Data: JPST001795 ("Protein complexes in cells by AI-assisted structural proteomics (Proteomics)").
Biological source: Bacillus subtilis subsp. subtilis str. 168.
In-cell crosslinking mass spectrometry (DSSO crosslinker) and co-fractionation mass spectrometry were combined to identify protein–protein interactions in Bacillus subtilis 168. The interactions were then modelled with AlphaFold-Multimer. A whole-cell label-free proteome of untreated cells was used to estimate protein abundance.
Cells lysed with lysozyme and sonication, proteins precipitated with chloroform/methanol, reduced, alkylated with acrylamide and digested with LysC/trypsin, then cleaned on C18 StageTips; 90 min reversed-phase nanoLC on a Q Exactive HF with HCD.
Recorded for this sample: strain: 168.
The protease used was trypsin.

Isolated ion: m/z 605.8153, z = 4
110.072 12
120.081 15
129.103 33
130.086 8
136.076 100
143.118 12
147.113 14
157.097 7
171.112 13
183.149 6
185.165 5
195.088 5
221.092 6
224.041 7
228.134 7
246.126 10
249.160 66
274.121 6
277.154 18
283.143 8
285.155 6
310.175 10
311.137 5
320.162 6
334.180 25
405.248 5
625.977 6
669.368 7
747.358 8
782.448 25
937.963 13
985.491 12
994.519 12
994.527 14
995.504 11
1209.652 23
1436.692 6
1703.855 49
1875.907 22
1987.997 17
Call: LYGVIGNPIGHSMSPDIHNASLK, probability 0.99
Modifications: none | Calculated monoisotopic mass: 2419.2318 Da | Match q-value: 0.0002 | From protein: Shikimate dehydrogenase (NADP(+)) (aroE, P54374) | Location: 4-26 | Taxon: Bacillus subtilis | Neutral mass: 2419.232 Da
Assignments: immonium Y 136.076, a2 249.160, y16 1703.855, y1-H2O 129.103, b3 334.180, y7 782.448, b2 277.154, y19 1987.997, y9 994.527, y1 147.113, y18++ 937.963, IG internal 171.112, y19-H2O++ 985.491, IG-CO internal 143.118, immonium H 110.072, y1-NH3 130.086, y14++ 747.358, GV internal 157.097, y6 669.368, IGN internal 285.155, YG internal 221.092, y13 1436.692, YGV internal 320.162, GH internal 195.088